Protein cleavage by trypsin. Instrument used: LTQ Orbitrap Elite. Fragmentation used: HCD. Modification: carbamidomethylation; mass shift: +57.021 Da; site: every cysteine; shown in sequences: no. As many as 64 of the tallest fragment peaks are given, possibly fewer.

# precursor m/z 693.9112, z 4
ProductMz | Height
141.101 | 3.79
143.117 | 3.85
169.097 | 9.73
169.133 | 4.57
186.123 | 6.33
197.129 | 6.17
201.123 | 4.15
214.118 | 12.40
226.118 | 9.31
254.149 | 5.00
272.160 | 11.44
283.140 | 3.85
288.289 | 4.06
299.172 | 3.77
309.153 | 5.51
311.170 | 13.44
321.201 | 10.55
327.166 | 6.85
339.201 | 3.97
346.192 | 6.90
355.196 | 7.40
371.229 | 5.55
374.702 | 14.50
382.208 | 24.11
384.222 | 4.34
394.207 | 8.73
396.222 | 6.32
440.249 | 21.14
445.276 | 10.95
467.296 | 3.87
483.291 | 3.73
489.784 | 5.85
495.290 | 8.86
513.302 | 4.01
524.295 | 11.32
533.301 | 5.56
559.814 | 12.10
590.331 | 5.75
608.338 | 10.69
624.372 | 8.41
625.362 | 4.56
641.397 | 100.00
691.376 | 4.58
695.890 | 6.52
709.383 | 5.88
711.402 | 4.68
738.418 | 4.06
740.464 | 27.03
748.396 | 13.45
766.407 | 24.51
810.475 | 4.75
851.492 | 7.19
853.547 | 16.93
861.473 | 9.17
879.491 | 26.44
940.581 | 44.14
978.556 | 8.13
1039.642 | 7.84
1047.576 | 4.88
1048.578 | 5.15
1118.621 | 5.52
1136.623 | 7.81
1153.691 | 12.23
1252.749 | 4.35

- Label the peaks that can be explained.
  445.276 -> y4 | 641.397 -> y6 +PV | 321.201 -> y6(2+) | 740.464 -> y7 +V | 853.547 -> y8 +L | 940.581 -> y9 +S | 1039.642 -> y10 +V | 1153.691 -> y11 +N | 1252.749 -> y12 +V | 169.097 -> b2 +PA | 394.207 -> b4 +PQ | 608.338 -> b6 +TL | 709.383 -> b7 +T | 766.407 -> b8 +G | 879.491 -> b9 +L | 978.556 -> b10 +V | 1136.623 -> b12 +SA | 624.372 -> y6-17 | 590.331 -> b6-18 | 691.376 -> b7-18 | 748.396 -> b8-18 | 861.473 -> b9-18 | 1047.576 -> b11-18 | 1118.621 -> b12-18 | 141.101 -> a2 | 851.492 -> a9 | 169.133 -> int(VP-28) | 186.123 -> int(VN-28) | 197.129 -> int(VP) | 201.123 -> int(SL) | 214.118 -> int(VN) | 226.118 -> int(PQ) | 254.149 -> int(LTG-18) | 272.160 -> int(LTG) | 299.172 -> int(NAL) | 309.153 -> int(PQT-18) | 311.170 -> int(PVN) | 327.166 -> int(PQT) | 371.229 -> int(TGLV) | 382.208 -> int(PVNA) | 384.222 -> int(GLVN) | 440.249 -> int(PQTL) | 495.290 -> int(PVNAL) | 1048.578 -> b11-18+i

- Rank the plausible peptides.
  PAPQTLTGLVSALTGLVNVSLVPVNALK
Probability: 0.99